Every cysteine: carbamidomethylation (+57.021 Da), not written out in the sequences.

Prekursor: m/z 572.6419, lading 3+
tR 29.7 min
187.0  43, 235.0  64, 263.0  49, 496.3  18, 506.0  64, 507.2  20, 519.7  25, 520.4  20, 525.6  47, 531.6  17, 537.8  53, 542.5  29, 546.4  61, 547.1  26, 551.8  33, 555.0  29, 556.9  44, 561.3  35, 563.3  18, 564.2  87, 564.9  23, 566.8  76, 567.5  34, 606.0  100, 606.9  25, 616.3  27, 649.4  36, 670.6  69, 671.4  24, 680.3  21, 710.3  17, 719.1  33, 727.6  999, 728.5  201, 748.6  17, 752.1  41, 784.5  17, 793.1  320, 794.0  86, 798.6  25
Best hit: MMNEAEPIKEVIAIK (90%)
Share of listed intensity explained: 54%
What each peak is: 727.6: y13^2, 793.1: y14^2, 606.0: y11^2, 670.6: y12^2, 235.0: a2, 263.0: b2

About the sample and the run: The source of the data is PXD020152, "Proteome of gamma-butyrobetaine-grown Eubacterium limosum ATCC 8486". Derived from Eubacterium limosum. Conditions of this sample: strain: ATCC 8486; genome: CP019962.1; material: cells; treatment: gamma-butyrobetaine as growth substrate; dose: 50 mM; medium: defined anaerobic low salt medium. Digested with trypsin. Instrument used: Orbitrap Fusion. Expect fragment mass errors of up to 0.5 m/z.